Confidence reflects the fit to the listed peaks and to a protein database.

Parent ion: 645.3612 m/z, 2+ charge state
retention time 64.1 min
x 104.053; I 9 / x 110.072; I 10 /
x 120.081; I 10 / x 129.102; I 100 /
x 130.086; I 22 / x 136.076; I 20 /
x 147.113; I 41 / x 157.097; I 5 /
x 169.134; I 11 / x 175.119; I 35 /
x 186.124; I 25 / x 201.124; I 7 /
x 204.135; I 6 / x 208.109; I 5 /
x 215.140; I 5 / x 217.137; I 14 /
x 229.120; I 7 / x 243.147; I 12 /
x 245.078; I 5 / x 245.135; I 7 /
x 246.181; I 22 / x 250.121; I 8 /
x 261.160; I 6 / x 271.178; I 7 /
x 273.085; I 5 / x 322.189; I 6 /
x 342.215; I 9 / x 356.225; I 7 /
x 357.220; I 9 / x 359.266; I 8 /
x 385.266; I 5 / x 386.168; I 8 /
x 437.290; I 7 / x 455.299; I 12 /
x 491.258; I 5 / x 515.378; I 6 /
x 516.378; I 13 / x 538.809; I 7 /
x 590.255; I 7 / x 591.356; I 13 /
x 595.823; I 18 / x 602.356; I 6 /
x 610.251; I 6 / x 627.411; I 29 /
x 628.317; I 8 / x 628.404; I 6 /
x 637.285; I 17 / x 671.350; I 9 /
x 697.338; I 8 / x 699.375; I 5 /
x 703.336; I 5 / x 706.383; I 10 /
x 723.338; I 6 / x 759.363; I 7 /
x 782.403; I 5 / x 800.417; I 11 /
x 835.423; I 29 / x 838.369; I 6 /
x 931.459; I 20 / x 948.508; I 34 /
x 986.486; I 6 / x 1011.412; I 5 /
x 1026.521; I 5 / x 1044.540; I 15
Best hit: VGGKLEDTMLVK (almost certain, 99%)
Mods: none
Mass error: +1.4 ppm
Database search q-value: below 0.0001
Source protein: T-complex protein 1 subunit epsilon (DPMN_078867, A0A9D3YRZ6)
Observed mass: 1288.708 Da
Annotation: 104.05 immonium M; 129.10 a2; 130.09 y1-NH3; 147.11 y1; 157.10 b2; 186.12 a3; 217.14 internal-ML-CO; 243.15 internal-GGK; 245.08 internal-ED; 245.14 internal-ML; 246.18 y2; 342.22 b4; 359.27 y3; 437.29 b5-H2O; 455.30 b5; 538.81 y9++; 591.36 y5; 595.82 y11++; 699.38 b7; 706.38 y6; 782.40 b8-H2O; 800.42 b8; 835.42 y7; 931.46 b9; 948.51 y8; 1026.52 b10-H2O; 1044.54 b10

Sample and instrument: The biological source of the sample is Dreissena rostriformis bugensis. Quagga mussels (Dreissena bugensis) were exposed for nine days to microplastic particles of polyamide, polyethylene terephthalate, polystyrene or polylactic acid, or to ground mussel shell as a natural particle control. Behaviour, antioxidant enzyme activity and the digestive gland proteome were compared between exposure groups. Sample details: material: digestive gland. Enzyme: trypsin. Acquisition instrument: Q Exactive HF-X.